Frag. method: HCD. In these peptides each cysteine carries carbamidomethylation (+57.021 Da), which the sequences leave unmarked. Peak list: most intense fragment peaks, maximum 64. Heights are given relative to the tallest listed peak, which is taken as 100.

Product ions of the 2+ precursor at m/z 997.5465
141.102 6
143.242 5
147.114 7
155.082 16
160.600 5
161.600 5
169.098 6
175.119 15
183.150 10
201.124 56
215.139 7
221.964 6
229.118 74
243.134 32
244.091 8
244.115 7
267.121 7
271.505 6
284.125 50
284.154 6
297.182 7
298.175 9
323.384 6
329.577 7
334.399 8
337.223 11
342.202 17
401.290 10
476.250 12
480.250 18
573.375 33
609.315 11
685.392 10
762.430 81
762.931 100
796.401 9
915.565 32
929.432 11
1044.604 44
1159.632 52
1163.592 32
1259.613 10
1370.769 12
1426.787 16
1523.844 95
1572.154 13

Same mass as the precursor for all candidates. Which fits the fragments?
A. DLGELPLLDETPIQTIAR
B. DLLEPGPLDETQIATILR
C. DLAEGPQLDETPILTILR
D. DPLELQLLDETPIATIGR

Candidate B.

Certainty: 99%
Peak labels:
internal-PG 155.082
y1 175.119
a2 201.124
internal-TI 215.139
b2 229.118
internal-LE 243.134
internal-EPG 284.125
b3 342.202
y3 401.290
internal-PGPLD 480.250
y5 573.375
y12++ 685.392
y14++ 762.430
y14++ 13C 762.931
y8 915.565
y9 1044.604
y10 1159.632
y13 1426.787
y14 1523.844